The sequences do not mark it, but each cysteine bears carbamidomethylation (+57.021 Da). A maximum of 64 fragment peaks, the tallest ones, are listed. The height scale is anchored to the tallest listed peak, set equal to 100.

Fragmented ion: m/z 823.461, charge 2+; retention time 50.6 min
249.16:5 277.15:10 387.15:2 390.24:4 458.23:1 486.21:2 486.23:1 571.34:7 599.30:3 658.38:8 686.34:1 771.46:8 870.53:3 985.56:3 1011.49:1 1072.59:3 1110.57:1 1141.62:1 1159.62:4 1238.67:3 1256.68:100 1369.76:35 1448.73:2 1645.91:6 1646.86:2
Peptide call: YLLPSSDVLSPDIVK [0.99]
Modified residues: none | Elemental formula: C76H124N16O24 | Intensity explained: 95% | Residues the ladder does not order: Y1-L2, P11-K15
Peak annotations:
249.16 5 a2+
277.15 10 b2+
387.15 2 internal-PSSD
390.24 4 b3+
458.23 1 ?
486.21 2 ?
486.23 1 ?
571.34 7 y5+
599.30 3 internal-PSSDVL
658.38 8 y6+
686.34 1 ?
771.46 8 y7+
870.53 3 y8+
985.56 3 y9+
1011.49 1 ?
1072.59 3 y10+
1110.57 1 ?
1141.62 1 y11-H2O+
1159.62 4 y11+
1238.67 3 y12-H2O+
1256.68 100 y12+
1369.76 35 y13+
1448.73 2 ?
1645.91 6 precursor+
1646.86 2 ?

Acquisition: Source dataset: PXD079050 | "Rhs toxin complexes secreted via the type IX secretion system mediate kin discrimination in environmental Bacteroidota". Sample origin: Chryseobacterium nematophagum. Conditions of this sample: material: culture supernatant (secreted proteins); time: overnight culture; extract: TCA precipitation. Proteins were cut into peptides with trypsin. Data were collected on timsTOF HT.